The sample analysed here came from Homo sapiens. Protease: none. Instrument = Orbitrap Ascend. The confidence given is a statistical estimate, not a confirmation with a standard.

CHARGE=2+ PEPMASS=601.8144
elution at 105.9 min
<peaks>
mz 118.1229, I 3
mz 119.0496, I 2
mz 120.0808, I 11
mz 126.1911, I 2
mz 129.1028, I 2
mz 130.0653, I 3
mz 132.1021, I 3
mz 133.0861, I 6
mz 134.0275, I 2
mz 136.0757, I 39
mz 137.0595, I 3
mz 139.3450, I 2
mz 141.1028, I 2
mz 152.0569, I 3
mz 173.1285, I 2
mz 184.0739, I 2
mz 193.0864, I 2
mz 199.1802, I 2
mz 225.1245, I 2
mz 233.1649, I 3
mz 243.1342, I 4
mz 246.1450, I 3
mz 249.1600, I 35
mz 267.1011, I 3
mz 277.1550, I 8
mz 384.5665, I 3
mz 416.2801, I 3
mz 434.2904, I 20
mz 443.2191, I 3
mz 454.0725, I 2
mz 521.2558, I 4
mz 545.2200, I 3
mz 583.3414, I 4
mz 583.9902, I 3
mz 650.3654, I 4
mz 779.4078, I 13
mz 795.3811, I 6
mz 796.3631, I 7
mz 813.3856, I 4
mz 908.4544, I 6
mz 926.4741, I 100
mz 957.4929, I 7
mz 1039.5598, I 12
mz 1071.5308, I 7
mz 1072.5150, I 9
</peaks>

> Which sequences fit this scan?
1) YLFERTFNL (almost certain)

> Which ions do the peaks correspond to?
132.1021 → y1 +L
246.1450 → y2 +N
650.3654 → y5 +RTF
779.4078 → y6 +E
926.4741 → y7 +F
1039.5598 → y8 +L
277.1550 → b2 +YL
957.4929 → b7
1071.5308 → b8 +N
249.1600 → a2
120.0808 → immonium F
136.0757 → immonium Y